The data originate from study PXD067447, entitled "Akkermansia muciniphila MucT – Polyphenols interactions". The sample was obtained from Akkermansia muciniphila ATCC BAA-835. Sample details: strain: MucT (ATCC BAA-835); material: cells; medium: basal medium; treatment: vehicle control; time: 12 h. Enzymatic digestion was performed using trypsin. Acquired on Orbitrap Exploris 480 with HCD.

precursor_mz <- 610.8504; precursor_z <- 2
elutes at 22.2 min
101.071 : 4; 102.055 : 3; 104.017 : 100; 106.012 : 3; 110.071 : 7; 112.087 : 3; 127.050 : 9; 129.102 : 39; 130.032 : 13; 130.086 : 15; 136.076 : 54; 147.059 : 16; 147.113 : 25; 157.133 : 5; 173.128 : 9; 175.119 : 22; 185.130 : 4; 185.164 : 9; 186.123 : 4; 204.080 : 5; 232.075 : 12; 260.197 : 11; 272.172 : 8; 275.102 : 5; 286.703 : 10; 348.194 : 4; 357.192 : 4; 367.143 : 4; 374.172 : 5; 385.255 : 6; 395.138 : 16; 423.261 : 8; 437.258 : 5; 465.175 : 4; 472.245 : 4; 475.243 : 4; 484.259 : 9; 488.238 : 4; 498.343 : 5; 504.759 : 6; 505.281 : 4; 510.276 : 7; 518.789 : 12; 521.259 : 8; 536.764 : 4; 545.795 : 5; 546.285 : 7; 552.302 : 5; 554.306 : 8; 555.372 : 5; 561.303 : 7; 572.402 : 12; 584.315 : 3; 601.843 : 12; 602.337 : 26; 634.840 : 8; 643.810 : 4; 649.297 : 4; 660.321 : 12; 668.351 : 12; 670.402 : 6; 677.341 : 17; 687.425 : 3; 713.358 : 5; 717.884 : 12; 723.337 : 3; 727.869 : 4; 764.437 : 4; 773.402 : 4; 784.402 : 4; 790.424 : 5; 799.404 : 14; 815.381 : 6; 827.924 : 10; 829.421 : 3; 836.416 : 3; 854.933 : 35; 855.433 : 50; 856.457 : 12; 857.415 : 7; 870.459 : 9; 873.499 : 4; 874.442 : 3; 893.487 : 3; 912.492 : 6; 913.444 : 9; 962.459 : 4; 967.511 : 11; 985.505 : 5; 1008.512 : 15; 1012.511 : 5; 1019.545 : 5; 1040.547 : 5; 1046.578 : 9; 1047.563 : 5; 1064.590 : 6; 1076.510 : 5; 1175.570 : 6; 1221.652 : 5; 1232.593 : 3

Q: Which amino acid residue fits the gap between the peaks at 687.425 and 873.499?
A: The peaks are 186.074 apart, matching tryptophan (W) with residue mass 186.079.

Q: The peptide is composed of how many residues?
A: The peptide is 9 residues long.

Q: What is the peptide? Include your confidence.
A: LAYWDKLRR (confident, 99%)

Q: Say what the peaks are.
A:
y1: 175.119
y4: 572.402
y4 2+: 286.703
y5: 687.425
y6: 873.499
y6 2+: 437.258
y7 2+: 518.789
y8 2+: 554.306
b2: 185.130
b3: 348.194
b5: 649.297
b8: 1046.578
y4-NH3: 555.372
y5-NH3: 670.402
y7-NH3: 1019.545
y7-NH3 2+: 510.276
y8-NH3 2+: 545.795
a2: 157.133
prec-H2O 2+: 601.843
prec-NH3 2+: 602.337
int YWD: 465.175
imm R-NH3: 112.087
imm Y: 136.076
Probably co-isolated: VRVVTANGDQLGVMNTR/3 at m/z 610.66, with y6 677.341, y7 790.424, b9 912.492, b10 1040.547